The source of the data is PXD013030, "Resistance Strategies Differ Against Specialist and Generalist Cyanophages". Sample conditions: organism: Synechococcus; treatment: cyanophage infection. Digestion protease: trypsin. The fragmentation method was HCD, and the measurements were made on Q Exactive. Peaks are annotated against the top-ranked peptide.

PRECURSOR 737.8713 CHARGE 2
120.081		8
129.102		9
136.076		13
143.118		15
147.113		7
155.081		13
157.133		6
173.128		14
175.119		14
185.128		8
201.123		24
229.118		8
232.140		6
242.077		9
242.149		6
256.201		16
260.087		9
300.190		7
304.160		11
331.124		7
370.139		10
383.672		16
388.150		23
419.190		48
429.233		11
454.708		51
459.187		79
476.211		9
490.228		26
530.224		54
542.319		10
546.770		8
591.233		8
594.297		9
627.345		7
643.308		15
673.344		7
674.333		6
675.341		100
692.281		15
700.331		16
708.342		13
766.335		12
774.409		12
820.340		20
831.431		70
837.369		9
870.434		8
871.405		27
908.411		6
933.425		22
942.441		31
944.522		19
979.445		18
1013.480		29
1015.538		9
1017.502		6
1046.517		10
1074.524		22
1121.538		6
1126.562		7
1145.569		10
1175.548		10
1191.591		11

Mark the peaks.
175.119	y1 +R
304.160	y2 +E
419.190	y3 +D
476.211	y4 +G
591.233	y5 +N(deam)
692.281	y6 +T
820.340	y7 +Q
933.425	y8 +I
1046.517	y9 +L
1175.548	y10 +E
201.123	b2 +SL
300.190	b3 +V
429.233	b4 +E
542.319	b5 +L
459.187	y4-NH3
173.128	a2

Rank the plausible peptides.
SLVELIQTN(deam)GDER, firm